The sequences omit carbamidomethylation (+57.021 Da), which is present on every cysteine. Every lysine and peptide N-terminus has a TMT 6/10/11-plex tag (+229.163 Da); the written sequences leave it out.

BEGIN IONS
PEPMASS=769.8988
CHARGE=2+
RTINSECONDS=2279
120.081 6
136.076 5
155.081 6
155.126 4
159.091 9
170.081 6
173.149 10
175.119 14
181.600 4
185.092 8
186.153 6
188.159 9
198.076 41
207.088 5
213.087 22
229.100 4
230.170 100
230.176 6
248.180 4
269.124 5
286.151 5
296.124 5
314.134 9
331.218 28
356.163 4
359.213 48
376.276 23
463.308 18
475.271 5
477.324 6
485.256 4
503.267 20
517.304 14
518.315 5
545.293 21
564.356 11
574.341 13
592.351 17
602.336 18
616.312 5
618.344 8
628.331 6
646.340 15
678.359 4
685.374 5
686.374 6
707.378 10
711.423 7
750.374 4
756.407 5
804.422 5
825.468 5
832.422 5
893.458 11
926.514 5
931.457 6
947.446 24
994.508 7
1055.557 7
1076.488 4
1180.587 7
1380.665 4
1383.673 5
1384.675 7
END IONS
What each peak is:
159.091	imm. W
230.170	tag ion
331.218	a1
359.213	b1
376.276	y1
463.308	y2
545.293	b2
574.341	y3-H2O
592.351	y3
618.344	a3
628.331	b3-H2O
646.340	b3
707.378	y4
804.422	a4
832.422	b4
893.458	y5
947.446	b5
994.508	y6
1076.488	b6
1180.587	y7
Potential peptides:
#1 EWTWDESK, very high, 99%
Chemical formula: C65[13C]8H105N13[15N]2O21; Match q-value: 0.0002; Residues whose order the peaks leave open: none

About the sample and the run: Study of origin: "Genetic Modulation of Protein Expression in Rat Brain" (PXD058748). Sample source (organism): Rattus norvegicus. Conditions of this sample: material: whole brain. Protease: trypsin. For these measurements the instrument was Orbitrap Fusion and fragmentation was done by HCD.